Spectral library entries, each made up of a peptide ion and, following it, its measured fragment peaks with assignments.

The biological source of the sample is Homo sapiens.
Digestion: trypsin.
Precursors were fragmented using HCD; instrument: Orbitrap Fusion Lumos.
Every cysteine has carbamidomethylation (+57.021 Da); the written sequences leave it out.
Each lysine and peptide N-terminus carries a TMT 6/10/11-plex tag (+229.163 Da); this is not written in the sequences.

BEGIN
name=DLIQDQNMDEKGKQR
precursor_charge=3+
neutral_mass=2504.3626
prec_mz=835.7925
Product m/z, I(rel), annotation
123.194, 10, 
137.726, 9, 
138.054, 16, 
146.632, 8, 
152.720, 9, 
157.132, 13, 
175.118, 24, y1
175.155, 14, 
178.315, 29, 
178.334, 100, 
204.085, 23, 
223.836, 12, 
230.169, 60, cleaved tag
232.910, 12, 
345.198, 40, b1
347.828, 15, 
444.271, 15, 
458.285, 24, b2
537.859, 18, y5++
546.575, 20, 
571.365, 24, b3
602.381, 76, y6++
783.756, 18, 
814.446, 54, b5
827.491, 15, 
829.796, 35, precursor-H2O+++
830.118, 85, precursor-NH3+++
837.943, 20, y10-NH3++
846.463, 29, y10++
903.983, 15, y11++
968.000, 18, y12++
1025.017, 16, 
1130.073, 15, 
1138.607, 17, 
1166.106, 19, 
1167.110, 32, 
1174.622, 56, 
1254.788, 18, 
1302.597, 28, b9
1562.451, 16, 
END
Estimated confidence: almost certain